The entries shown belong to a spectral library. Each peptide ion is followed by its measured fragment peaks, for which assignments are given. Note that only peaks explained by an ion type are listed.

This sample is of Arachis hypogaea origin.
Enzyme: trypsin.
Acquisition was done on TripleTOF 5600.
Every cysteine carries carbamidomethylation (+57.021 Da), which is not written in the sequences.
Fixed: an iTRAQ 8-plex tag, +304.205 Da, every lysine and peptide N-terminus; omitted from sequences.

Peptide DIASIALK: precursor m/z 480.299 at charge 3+
305.21 190 tag ion
420.25 777 b(1)
451.31 999 y(1)
533.32 478 b(2)
564.40 256 y(2)
604.35 380 b(3)
635.45 254 y(3)
673.37 394 b(4)-H2O
691.40 337 b(4)
786.47 130 b(5)-H2O
875.51 156 b(6)
Estimated probability: 0.99

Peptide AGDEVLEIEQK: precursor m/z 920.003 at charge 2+
305.21 207 tag ion
376.25 732 b(1)
451.31 722 y(1)
548.29 999 b(3)
579.38 250 y(2)
649.34 148 a(4)
677.33 485 b(4)
708.42 303 y(3)
776.42 350 b(5)
821.50 192 y(4)
889.50 319 b(6)
911.52 137 p-NH3(2+)
950.54 160 y(5)
1018.55 476 b(7)
1131.62 160 b(8)
1260.66 149 b(9)
1291.74 133 y(8)
1463.78 212 y(10)
Estimated probability: 0.99